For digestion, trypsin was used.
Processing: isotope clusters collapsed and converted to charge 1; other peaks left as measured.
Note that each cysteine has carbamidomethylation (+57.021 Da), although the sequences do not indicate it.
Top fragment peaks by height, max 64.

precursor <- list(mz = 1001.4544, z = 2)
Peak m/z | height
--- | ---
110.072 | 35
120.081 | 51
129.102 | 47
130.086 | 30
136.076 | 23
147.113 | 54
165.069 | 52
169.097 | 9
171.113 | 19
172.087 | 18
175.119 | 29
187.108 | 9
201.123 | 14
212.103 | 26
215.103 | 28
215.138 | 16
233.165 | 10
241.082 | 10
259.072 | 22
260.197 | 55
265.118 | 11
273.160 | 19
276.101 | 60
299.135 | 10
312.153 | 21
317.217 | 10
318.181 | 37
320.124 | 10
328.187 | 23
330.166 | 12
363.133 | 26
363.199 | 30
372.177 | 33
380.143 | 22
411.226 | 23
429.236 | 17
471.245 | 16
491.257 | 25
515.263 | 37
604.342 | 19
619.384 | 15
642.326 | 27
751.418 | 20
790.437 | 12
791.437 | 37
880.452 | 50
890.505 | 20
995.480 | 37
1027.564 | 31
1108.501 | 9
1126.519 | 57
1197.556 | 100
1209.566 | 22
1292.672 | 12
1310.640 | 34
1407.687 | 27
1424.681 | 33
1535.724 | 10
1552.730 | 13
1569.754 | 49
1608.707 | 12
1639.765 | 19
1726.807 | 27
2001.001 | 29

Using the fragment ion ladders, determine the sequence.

The neutral mass is 2000.894 Da for the 2+ precursor at m/z 1001.4544.

The y ions, taken from the C-terminus, build up from water plus a proton (19.018):
y1 175.119: +156.101 = R
y3 363.199: +188.080 = a gap, perhaps G + M, or S + T
y4 491.257: +128.058 = Q
y5 604.342: +113.085 = L/I
y7 880.452: +276.110 = a gap, perhaps E + F
y8 995.480: +115.028 = D
y9 1126.519: +131.039 = M
y10 1197.556: +71.037 = A
y11 1310.640: +113.084 = L/I
y12 1424.681: +114.041 = N
y13 1552.730: +128.049 = Q
y14 1639.765: +87.035 = S
y15 1726.807: +87.042 = S
Whole peptide (MH+) minus the last y ion: 275.09 = a gap, perhaps M(+15.99) + Q

b series, N-terminal end first, starting from the mass of a proton (1.007):
b2 276.101: +275.094 = a gap, perhaps M(+15.99) + Q
b3 363.133: +87.032 = S

That gives [275.094 Da]SSQNLAMD[276.110 Da]LQ[188.080 Da]R; these steps do not settle the rest. Leu and Ile weigh the same, so both are written L.

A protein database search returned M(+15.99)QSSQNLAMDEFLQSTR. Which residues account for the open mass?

275.094 Da is M(+15.99)Q, whose residues add up to 275.094.
276.110 Da is EF, whose residues add up to 276.111.
188.080 Da is ST, whose residues add up to 188.080.
Peptide mass: 2000.893 Da (calculated).

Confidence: firm, 99%
Fragment annotation:
175.119	y1
363.199	y3
491.257	y4
604.342	y5
880.452	y7
995.480	y8
1126.519	y9
1197.556	y10
1310.640	y11
1424.681	y12
1552.730	y13
1639.765	y14
1726.807	y15
276.101	b2
363.133	b3
1108.501	y9-H2O
1535.724	y13-NH3
212.103	b2-CH4SO
259.072	b2-NH3
299.135	b3-CH4SO
120.081	immonium F